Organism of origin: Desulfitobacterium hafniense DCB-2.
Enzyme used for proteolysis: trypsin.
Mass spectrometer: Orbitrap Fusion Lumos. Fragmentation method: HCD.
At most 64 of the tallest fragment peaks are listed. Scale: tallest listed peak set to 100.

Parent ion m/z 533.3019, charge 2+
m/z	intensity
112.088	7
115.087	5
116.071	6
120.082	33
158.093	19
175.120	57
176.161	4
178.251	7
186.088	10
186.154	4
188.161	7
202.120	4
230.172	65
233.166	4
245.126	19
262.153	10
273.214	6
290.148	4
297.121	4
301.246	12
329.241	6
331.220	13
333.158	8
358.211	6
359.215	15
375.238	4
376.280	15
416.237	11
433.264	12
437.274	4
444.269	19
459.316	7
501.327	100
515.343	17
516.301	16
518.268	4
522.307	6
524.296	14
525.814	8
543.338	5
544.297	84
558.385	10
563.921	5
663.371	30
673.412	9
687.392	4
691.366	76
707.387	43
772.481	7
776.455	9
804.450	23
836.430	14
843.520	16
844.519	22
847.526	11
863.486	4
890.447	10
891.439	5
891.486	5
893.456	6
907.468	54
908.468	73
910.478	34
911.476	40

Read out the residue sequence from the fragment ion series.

Precursor m/z 533.3019, charge 2+, neutral mass 1064.589 Da.

y series, reading in from the C-terminus, initial value water plus a proton (19.018):
y1 175.120: +156.102 = R
y2 262.153: +87.033 = S
y3 375.238: +113.085 = L/I
y4 522.307: +147.069 = F
y6 707.387: +185.080 = perhaps A + N, or G + Q (order unknown)
The whole peptide (MH+) lies 358.21 above the last y ion, matching E with the terminal +229.16

b series from the N-terminal end, starting value H+ (1.007):
b1 359.215: +358.208 = E with the terminal +229.16
b2 416.237: +57.022 = G
b3 544.297: +128.060 = Q
b4 691.366: +147.069 = F
b5 804.450: +113.084 = L/I
b6 891.486: +87.036 = S
What is left from the last b ion to MH+ less water: 156.10 = R

Peptide: (+229.16)-EGQFLSR | calculated mass: 1064.582 Da. The mass differences alone cannot distinguish L from I.

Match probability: 0.99
Peak identities:
  112.088 imm(R-NH3)
  120.082 imm(F)
  158.093 y1-NH3
  175.120 y1
  230.172 tag ion
  245.126 y2-NH3
  262.153 y2
  331.220 a1
  333.158 GQF internal
  358.211 y3-NH3
  359.215 b1
  375.238 y3
  416.237 b2
  516.301 a3
  522.307 y4
  524.296 p-H2O++
  544.297 b3
  663.371 a4
  691.366 b4
  707.387 y6
  776.455 a5
  804.450 b5
  863.486 a6
  891.486 b6